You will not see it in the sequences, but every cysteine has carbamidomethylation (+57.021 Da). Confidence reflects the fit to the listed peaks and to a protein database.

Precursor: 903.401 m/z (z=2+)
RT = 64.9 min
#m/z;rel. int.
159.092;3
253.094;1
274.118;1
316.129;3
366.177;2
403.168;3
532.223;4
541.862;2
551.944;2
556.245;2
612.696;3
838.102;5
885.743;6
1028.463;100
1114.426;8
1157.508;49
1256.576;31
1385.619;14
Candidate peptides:
- FSWEVEPSYCFQAR	90%
Mods: only the fixed ones; Explained intensity: 86%; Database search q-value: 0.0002
Ions assigned:
ion	m/z
y8	1028.463
y9	1157.508
y10	1256.576
y11	1385.619
b4-H2O	532.223
immonium W	159.092
int WE	316.129
int SW	274.118

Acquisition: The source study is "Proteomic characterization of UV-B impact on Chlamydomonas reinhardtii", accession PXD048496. Organism of origin: Chlamydomonas reinhardtii. Protease used: trypsin. Spectra were acquired on Q Exactive HF.